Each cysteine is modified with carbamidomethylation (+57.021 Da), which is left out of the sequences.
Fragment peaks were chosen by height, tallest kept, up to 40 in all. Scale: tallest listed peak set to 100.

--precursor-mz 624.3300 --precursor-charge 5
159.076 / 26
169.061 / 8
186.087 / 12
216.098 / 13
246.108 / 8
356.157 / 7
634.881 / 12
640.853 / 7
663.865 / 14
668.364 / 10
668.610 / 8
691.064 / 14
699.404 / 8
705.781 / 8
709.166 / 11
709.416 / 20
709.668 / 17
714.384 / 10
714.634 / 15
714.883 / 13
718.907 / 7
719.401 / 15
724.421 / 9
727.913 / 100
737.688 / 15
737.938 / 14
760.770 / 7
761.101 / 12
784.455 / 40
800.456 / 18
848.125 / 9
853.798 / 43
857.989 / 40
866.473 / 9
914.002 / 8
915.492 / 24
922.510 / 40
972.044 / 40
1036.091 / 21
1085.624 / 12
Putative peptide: TGSQGQCTQVKVEFLGEQNRQIIRNVK (confident, 99%)
Modifications: only the fixed ones | Explained intensity: 70% | Measured neutral mass: 3116.614 Da
Fragment ions: 159.08 is b2, 186.09 is internal QG, 216.10 is internal SQ, 246.11 is b3, 356.16 is b4-H2O, 634.88 is y10++, 691.06 is y17+++, 699.40 is y11++, 718.91 is y12-H2O++, 719.40 is y12-NH3++, 727.91 is y12++, 784.46 is y13++, 800.46 is y20+++, 853.80 is y21+++, 857.99 is y14++, 914.00 is y15-NH3++, 915.49 is y23+++, 922.51 is y15++, 972.04 is y16++, 1036.09 is y17++, 1085.62 is y18++

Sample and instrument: Sample from Drosophila melanogaster. The sample: material: ovary; genotype: transgenic Zucchini-TurboID; treatment: bait: Zucchini-TurboID; extract: streptavidin-enriched biotinylated peptides. Enzymatic digestion was performed using trypsin. These are HCD spectra acquired on Orbitrap Eclipse.